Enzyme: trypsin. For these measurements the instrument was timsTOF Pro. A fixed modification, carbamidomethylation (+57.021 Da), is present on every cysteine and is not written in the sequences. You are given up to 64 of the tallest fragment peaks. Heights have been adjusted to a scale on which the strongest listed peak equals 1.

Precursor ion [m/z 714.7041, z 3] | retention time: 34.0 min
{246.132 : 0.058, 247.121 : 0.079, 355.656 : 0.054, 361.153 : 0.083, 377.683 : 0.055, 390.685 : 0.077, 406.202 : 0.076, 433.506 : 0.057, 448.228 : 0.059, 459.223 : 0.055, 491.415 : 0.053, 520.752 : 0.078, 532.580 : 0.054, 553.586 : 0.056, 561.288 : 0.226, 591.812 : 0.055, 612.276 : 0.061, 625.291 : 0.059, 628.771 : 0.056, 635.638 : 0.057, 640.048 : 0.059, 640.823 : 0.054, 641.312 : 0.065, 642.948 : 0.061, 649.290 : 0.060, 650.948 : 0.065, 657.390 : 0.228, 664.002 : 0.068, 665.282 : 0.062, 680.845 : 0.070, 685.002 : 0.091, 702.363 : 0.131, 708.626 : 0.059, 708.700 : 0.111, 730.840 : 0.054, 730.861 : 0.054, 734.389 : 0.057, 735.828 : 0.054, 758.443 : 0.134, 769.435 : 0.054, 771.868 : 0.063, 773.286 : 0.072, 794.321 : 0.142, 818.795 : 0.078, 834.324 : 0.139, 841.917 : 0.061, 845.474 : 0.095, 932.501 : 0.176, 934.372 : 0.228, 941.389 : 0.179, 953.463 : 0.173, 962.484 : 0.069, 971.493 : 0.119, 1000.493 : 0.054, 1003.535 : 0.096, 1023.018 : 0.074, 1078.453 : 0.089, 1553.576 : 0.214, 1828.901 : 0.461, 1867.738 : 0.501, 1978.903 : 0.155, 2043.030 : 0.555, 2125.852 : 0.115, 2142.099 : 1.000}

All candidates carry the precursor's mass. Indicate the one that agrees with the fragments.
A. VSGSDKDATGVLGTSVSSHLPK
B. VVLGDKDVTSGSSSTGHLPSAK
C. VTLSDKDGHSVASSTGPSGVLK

VTLSDKDGHSVASSTGPSGVLK (C). Matches (b and y ions) = 1 for A, 1 for B and 11 for C.

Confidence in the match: 99%
Fragment matches: 520.75 (b10++), 561.29 (b11-H2O++), 657.39 (y7), 708.70 (parent-H2O+++), 758.44 (y8), 771.87 (b16++), 845.47 (y9), 932.50 (y10), 953.46 (b9), 962.48 (y20-H2O++), 971.49 (y20++), 1003.54 (y11), 1828.90 (y19), 2043.03 (y21), 2142.10 (parent)